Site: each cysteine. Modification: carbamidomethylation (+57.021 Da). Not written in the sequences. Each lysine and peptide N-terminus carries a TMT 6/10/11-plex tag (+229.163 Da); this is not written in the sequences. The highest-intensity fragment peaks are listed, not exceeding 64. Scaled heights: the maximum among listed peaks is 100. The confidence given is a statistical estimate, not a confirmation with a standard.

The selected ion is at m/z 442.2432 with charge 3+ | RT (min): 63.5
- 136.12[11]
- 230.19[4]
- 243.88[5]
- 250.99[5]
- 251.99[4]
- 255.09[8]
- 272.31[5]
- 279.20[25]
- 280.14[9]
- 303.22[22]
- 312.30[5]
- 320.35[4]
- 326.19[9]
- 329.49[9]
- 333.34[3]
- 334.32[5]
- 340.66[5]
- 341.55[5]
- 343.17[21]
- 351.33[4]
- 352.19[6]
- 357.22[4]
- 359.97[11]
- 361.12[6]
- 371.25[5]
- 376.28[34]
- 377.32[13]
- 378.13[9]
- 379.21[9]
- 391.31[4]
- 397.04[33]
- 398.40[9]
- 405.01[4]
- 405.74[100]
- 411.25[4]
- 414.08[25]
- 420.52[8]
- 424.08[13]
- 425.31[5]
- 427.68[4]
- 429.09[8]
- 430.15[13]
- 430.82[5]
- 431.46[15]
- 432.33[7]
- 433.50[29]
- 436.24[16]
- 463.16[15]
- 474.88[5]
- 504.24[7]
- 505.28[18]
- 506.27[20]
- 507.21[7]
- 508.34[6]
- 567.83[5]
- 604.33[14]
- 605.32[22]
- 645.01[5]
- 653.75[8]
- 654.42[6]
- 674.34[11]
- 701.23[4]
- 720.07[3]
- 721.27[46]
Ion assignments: 376.28 is y1+ | 436.24 is parent-H2O+++ | 505.28 is y2+
Proposed peptides:
1. NDM[Oxidation]LTEK (0.65)

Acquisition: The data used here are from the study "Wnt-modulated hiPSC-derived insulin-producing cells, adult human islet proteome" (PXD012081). Species: Homo sapiens. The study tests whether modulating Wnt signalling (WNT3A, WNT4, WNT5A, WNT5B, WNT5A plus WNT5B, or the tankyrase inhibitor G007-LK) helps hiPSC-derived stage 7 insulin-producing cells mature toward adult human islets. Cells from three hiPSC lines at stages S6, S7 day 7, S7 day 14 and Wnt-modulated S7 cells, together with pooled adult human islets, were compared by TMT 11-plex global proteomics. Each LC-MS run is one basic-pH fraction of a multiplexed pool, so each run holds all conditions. The peptides result from digestion with trypsin. Data were collected with CID fragmentation on Orbitrap Fusion. Fragment tolerance: 0.5 m/z.